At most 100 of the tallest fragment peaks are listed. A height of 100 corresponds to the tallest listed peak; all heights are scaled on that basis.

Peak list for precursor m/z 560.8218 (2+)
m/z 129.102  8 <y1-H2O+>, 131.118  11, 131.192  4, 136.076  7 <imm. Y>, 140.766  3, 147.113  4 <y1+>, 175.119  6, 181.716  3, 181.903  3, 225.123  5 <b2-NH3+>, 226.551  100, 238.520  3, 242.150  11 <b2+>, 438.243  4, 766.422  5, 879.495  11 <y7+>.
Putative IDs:
  LQLTQVQYK (0.99)
Formula: C51H85N13O15
Monoisotopic mass: 1119.6288 Da
Error: +0.2 ppm
Explained intensity: 25%
Backbone bonds with an ion: 2 of 8
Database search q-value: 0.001
Observed mass: 1119.629 Da

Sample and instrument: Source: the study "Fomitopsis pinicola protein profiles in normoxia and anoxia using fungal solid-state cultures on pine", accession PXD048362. Biological source: Fomitopsis pinicola. The digest was prepared with trypsin. The mass spectrometer was Orbitrap Exploris 480.